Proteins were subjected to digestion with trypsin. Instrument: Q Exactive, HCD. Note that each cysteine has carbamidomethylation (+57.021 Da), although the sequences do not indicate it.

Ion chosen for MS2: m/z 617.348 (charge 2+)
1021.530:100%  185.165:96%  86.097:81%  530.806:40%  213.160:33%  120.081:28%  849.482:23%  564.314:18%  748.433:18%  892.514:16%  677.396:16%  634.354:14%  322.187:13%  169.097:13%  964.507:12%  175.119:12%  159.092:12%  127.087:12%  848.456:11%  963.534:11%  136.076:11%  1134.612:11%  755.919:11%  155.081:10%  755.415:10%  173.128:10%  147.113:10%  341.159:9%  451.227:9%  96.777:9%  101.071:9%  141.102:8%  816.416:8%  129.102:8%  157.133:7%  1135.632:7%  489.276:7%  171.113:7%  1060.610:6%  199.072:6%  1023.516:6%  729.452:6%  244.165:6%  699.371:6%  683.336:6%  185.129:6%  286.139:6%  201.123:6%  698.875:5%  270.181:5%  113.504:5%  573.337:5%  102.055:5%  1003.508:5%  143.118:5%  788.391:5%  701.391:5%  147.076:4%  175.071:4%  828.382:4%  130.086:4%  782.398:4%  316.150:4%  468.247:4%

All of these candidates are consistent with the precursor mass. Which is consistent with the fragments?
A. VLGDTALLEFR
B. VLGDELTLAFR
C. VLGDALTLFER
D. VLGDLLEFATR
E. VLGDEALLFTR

Candidate A: VLGDTALLEFR. Matched b and y ion counts: 12 for A, 8 for B, 9 for C, 7 for D and 7 for E.

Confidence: 99%
Labelled peaks:
- y9, 1021.53
- a2, 185.17
- L/I immonium, 86.10
- b2, 213.16
- F immonium, 120.08
- y7, 849.48
- y4, 564.31
- y6, 748.43
- y5, 677.40
- y2, 322.19
- y8, 964.51
- y1, 175.12
- y10, 1134.61
- y3, 451.23
- internal AL-CO, 157.13
- internal LG, 171.11
- internal AL, 185.13
- internal LGD, 286.14
- b3, 270.18
- E immonium, 102.06
- internal LG-CO, 143.12
- b5-H2O, 468.25